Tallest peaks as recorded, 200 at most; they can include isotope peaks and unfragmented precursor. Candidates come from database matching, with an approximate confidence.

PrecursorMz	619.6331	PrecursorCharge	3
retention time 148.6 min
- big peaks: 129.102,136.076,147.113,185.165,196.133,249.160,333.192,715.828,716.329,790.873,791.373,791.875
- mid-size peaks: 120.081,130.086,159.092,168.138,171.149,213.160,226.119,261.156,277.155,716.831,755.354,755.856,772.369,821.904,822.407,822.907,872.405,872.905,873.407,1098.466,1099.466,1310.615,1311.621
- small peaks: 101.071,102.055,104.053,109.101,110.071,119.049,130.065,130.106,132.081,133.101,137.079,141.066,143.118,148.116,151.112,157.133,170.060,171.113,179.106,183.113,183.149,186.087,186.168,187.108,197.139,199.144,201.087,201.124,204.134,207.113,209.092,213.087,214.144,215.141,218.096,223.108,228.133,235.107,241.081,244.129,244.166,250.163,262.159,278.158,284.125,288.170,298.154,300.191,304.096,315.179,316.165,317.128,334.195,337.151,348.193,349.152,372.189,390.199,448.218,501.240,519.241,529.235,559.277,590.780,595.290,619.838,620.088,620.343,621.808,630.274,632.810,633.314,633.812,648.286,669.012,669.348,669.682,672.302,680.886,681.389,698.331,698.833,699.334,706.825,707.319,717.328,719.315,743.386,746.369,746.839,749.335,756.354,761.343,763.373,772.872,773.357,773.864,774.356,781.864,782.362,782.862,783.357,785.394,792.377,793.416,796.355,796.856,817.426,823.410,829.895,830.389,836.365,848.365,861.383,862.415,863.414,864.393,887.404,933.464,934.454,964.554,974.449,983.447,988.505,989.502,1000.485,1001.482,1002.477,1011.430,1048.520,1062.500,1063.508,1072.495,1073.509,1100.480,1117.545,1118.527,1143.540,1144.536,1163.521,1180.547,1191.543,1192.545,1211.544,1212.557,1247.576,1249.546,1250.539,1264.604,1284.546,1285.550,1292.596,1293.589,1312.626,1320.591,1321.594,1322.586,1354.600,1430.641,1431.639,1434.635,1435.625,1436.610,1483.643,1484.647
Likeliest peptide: LYANMFERLAEEENK [99%]
Formula: C81H125N21O27S | Calculated monoisotopic mass: 1855.8774 Da | Intensity explained: 48% | From protein: Peptidyl-prolyl cis-trans isomerase FKBP4 (FKBP4, Q02790) | Organism: Homo sapiens | Neutral mass: 1855.877 Da
Ions assigned: 102.06 imm(E), 104.05 imm(M), 120.08 imm(F), 129.10 y1-H2O, 130.09 y1-NH3, 130.11 y1-H2O iso1, 136.08 imm(Y), 137.08 imm(Y) iso1, 147.11 y1, 148.12 y1 iso1, 186.09 internal AN, 201.09 internal AE, 207.11 internal YA-CO, 235.11 internal YA, 244.13 y2-NH3, 249.16 a2, 250.16 a2 iso1, 261.16 y2, 262.16 y2 iso1, 277.16 b2, 278.16 b2 iso1, 317.13 internal ANM, 348.19 b3, 349.15 internal YAN, 372.19 y3-H2O, 390.20 y3, 519.24 y4, 559.28 y9++, 630.27 y5-H2O, 632.81 y10++, 633.31 y10++ iso1, 633.81 y10++ iso2, 648.29 y5, 698.33 y11++, 698.83 y11++ iso1, 699.33 y11++ iso2, 719.32 y6, 746.84 y12-NH3++, 755.35 y12++, 755.86 y12++ iso1, 756.35 y12++ iso2, 781.86 y13-H2O++, 782.36 y13-NH3++, 782.86 y13-NH3++ iso1, 783.36 y13-NH3++ iso2, 790.87 y13++, 791.37 y13++ iso1, 791.88 y13++ iso2, 792.38 y13++ iso3, 872.41 y14++, 872.91 y14++ iso1, 873.41 y14++ iso2, 988.51 y8, 989.50 y8 iso1, 1117.55 y9

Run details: Material from Homo sapiens was analysed. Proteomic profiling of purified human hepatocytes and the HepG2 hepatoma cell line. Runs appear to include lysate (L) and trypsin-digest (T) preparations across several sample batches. Experimental condition: method: Q Exactive, LC-MS/MS. Enzyme used for proteolysis: trypsin. Note that fragmentation was by HCD.